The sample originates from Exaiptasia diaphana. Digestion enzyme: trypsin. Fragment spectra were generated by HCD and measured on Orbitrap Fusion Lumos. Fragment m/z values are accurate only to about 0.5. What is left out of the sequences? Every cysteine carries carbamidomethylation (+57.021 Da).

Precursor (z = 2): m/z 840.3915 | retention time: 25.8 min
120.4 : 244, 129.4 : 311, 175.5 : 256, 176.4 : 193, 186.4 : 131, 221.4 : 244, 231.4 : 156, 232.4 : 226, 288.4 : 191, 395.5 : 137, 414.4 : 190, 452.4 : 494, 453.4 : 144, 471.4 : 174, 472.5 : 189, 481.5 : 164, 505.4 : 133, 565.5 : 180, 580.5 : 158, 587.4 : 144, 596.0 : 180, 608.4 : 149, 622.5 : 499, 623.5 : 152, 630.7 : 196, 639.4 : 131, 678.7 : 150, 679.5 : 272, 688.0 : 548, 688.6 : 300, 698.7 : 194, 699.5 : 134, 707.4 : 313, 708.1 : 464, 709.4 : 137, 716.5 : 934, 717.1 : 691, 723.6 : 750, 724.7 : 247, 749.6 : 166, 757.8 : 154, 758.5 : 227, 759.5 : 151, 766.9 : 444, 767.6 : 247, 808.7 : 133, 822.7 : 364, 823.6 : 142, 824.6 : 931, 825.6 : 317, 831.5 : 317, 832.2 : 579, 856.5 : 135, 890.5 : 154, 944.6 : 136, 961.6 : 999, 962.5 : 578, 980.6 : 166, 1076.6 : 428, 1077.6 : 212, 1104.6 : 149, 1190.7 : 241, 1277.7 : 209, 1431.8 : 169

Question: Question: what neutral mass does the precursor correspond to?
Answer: 1678.768 Da, which is the difference m/z − 1.00728 multiplied by 2.

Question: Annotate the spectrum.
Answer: y9 = 961.6, y14^2 = 716.5, y8 = 824.6, y7 = 723.6, y9 iso1 = 962.5, y13^2 = 688.0, y6 = 622.5, y4 = 452.4, y15^2 = 766.9, y10 = 1076.6, p-H2O^2 = 831.5, y8 iso1 = 825.6, y7 iso1 = 724.7, y11 = 1190.7, y10 iso1 = 1077.6, y12 = 1277.7, b3-H2O = 288.4, y9-H2O^2 or b5-H2O = 472.5, y11^2 = 596.0, y5 = 565.5, y14 = 1431.8, y9^2 = 481.5, y6 iso1 = 623.5, b6-NH3 = 587.4, y4 iso1 = 453.4, y3 = 395.5, y9-NH3 = 944.6, b8 = 856.5, y12^2 = 639.4

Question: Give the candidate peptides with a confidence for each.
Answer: FTGPSNDHTTGLGYGR (almost certain)

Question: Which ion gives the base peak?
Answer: m/z 961.6, ion y9, the last 9 residues (HTTGLGYGR), charge 1+.

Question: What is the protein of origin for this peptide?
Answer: MAM domain-containing protein (A0A913XHK4), residues 1059 to 1074.

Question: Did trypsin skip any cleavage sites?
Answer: No missed sites.